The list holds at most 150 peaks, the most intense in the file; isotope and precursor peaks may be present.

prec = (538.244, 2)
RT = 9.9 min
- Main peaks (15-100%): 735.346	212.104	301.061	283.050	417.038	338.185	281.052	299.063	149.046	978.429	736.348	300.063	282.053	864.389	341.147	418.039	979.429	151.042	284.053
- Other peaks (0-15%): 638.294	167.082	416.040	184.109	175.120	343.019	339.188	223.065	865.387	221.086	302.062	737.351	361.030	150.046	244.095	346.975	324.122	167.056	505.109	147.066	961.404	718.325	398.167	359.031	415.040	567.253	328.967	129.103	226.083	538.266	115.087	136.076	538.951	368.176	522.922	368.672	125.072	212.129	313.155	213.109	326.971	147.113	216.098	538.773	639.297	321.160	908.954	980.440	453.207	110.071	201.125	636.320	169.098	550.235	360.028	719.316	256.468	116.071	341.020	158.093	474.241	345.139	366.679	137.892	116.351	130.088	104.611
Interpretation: PNEPANDYR
Certainty: 0.99
Mods: none
Chemical formula: C45H66N14O17
Cleavages seen: 8 of 8
Species: Saccharomyces cerevisiae
Order not fixed by the main ion series: none
Ion assignments:
* 175.120 = y1
* 338.185 = y2
* 453.207 = y3
* 567.253 = y4
* 638.294 = y5
* 735.346 = y6
* 368.176 = y6²⁺
* 864.389 = y7
* 978.429 = y8
* 212.104 = b2
* 341.147 = b3
* 158.093 = y1-NH3
* 321.160 = y2-NH3
* 550.235 = y4-NH3
* 718.325 = y6-NH3
* 961.404 = y8-NH3
* 324.122 = b3-NH3
* 184.109 = a2
* 313.155 = a3
* 398.167 = int PAND
* 136.076 = imm(Y)
* 213.109 = b2 13C
* 339.188 = y2 13C
* 639.297 = y5 13C
* 736.348 = y6 13C
* 737.351 = y6 13C2
* 865.387 = y7 13C
* 979.429 = y8 13C
* 980.440 = y8 13C2

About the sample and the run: The specimen is from Saccharomyces cerevisiae. Experimental condition: material: mitochondria; genotype: fmp40 deletion; method: Orbitrap Exploris 480, DDA positive mode. The peptides result from digestion with trypsin. MS/MS fragmentation: HCD.